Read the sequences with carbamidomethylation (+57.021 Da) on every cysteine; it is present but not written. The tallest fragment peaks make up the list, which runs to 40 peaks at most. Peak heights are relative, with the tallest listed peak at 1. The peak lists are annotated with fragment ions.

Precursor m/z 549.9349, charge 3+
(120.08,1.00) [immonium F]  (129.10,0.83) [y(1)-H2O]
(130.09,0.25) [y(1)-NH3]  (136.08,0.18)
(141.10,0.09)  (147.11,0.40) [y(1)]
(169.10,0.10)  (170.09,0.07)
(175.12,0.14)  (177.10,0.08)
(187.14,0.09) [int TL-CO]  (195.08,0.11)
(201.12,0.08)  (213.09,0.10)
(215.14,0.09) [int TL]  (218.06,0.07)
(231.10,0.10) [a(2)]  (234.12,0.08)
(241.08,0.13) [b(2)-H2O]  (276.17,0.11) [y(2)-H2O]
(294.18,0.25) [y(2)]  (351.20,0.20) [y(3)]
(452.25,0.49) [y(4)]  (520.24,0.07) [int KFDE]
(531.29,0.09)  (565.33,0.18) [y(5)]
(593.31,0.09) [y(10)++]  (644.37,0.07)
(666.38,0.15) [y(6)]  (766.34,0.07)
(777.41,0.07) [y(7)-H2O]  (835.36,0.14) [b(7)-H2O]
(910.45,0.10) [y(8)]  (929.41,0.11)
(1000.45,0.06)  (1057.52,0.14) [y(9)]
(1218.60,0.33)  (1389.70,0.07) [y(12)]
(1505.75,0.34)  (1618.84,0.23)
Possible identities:
1. EEGFKFDETLTGFK [0.99]
Calculated mass: 1646.7828 Da
Intensity explained: 67%
Cleavages seen: 10 of 13
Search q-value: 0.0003

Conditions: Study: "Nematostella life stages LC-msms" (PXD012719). The sample was prepared from Nematostella vectensis. Proteins were proteolysed with trypsin. The data come from Q Exactive. Processing: isotope clusters collapsed and converted to charge 1; other peaks left as measured.